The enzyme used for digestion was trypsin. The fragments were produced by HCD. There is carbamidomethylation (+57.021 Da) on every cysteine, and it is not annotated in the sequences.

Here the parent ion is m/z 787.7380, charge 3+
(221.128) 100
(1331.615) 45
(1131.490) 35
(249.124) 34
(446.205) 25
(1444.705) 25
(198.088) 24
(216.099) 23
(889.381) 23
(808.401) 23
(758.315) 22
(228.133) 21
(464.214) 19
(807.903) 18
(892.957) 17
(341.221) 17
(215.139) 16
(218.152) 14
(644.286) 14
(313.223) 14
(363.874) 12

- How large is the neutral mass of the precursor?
  Taking the proton mass 1.00728 off the m/z and then multiplying by 3 gives 2360.192 Da.

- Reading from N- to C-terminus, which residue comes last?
  Lysine (K).

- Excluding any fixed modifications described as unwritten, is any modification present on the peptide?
  Negative.

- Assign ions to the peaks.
  221.13 (a2+), 1331.62 (y11+), 1131.49 (y9+), 249.12 (b2+), 446.21 (b4-H2O+), 1444.71 (y12+), 198.09 (int(NT-H2O)), 216.10 (int(NT)), 889.38 (y7+), 808.40 (y14++ isotope), 758.32 (y6+), 228.13 (int(GIG)), 464.21 (b4+), 807.90 (y14++), 892.96 (y16++), 341.22 (int(IGIG)), 215.14 (int(TI)), 218.15 (y2+), 644.29 (y5+)

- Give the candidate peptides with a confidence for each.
  TFNTIGIGLLSLELMNHCEAK
ID confidence: 99%

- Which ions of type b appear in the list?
  b2 and b4.

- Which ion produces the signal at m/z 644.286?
  m/z 644.286: y5+, the last 5 residues (HCEAK), charge 1+.

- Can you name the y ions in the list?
  y2, y5, y6, y7, y9, y11, y12, y14 and y16.